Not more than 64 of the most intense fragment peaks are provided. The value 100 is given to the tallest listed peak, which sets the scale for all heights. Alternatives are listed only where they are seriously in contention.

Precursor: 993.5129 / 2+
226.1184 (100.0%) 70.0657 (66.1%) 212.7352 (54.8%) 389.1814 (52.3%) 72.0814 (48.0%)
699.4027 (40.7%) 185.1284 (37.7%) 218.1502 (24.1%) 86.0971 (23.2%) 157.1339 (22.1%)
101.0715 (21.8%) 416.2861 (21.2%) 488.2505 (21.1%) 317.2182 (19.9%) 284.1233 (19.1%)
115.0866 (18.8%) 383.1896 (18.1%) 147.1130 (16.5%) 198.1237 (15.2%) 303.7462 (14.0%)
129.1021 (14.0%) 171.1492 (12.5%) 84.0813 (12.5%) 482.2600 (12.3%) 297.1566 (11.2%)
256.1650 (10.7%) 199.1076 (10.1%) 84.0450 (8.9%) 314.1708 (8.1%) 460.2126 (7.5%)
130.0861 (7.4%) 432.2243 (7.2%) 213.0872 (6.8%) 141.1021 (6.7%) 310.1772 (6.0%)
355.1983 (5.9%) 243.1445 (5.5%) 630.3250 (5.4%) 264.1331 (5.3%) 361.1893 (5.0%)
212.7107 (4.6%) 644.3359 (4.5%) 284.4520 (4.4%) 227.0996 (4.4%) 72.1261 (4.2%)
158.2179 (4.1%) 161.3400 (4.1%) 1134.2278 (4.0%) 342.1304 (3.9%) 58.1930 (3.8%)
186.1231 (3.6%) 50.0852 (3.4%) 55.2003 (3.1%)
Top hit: AIAPQYVSDDQVPADVVAK (prob. 0.90)
Chemical formula: C88H140N22O30 | Calculated mass: 1985.0106 Da | Precursor mass error: +0.3 ppm | Explained intensity: 62% | Precursor neutral mass: 1985.011 Da | Peptide ends: one end was not made by the enzyme | Order not shown by the fragments: A1-I2, P4-Y6, V7-V12, P13-D15
What each peak is: 147.1130 y1; 218.1502 y2; 317.2182 y3; 416.2861 y4; 699.4027 y7; 185.1284 b2; 256.1650 b3; 644.3359 b6; 129.1021 y1-18; 130.0861 y1-17; 157.1339 a2; 284.1233 internal PAD; 297.1566 internal APQ; 314.1708 internal DVV; 383.1896 internal VPAD; 389.1814 internal PQY; 482.2600 internal PADVV; 488.2505 internal PQYV; 70.0657 immonium P; 72.0814 immonium V; 84.0450 immonium Q-17; 84.0813 immonium K-17; 86.0971 immonium L/I; 101.0715 immonium Q

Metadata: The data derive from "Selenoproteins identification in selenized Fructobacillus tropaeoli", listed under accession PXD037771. Organism: Fructobacillus tropaeoli. Sample conditions: strain: CRL 2034; material: cell-free extract; medium: MRSf; time: 24 h growth; extract: size-exclusion chromatography selenium peak fraction, trypsin digest. Digestion of the proteins employed trypsin. Instrument used: Q Exactive HF. Fragmentation used: HCD.